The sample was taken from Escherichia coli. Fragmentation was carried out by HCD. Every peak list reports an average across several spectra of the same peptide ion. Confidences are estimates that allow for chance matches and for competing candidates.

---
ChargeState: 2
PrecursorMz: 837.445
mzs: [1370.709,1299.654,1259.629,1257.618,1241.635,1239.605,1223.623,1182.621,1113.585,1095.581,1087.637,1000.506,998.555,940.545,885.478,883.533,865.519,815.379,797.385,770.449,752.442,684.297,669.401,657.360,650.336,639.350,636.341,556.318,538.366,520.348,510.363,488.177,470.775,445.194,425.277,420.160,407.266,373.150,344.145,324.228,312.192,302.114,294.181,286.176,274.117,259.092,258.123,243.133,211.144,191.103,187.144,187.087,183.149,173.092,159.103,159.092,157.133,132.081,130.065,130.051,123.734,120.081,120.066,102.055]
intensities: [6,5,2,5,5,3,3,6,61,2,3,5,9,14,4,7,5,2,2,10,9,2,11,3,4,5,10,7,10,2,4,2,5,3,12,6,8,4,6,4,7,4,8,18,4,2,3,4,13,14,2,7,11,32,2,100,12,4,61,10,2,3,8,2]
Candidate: LPLTLMTLDDWALAT
ID confidence: 99%
Could also be: -
Mods: none
Chemical formula: C77H124N16O23S
Calculated mass: 1672.8746 Da
Share of listed intensity explained: 67%
Cleavages seen: 12 of 14
Species: Escherichia coli
Explained peaks: {"y(1)-H2O": 102.055, "y(1)": 120.066, "imm(W)": 159.092, "y(2)-H2O": 173.092, "a(2)": 183.149, "y(2)": 191.103, "b(2)": 211.144, "internal WA": 258.123, "internal DW-CO": 274.117, "y(3)-H2O": 286.176, "internal PLT-H2O": 294.181, "internal DW": 302.114, "internal PLT": 312.192, "b(3)": 324.228, "internal LDD": 344.145, "internal DWA": 373.150, "b(4)-H2O": 407.266, "b(4)": 425.277, "internal TLDD": 445.194, "internal DDWA": 488.177, "a(5)": 510.363, "b(5)-H2O": 520.348, "b(5)": 538.366, "internal PLTLM": 556.318, "internal PLTLMT": 657.360, "b(6)": 669.401, "b(7)-H2O": 752.442, "b(7)": 770.449, "b(8)-H2O": 865.519, "b(8)": 883.533, "b(9)": 998.555, "b(10)-H2O": 1095.581, "b(10)": 1113.585, "b(12)": 1370.709}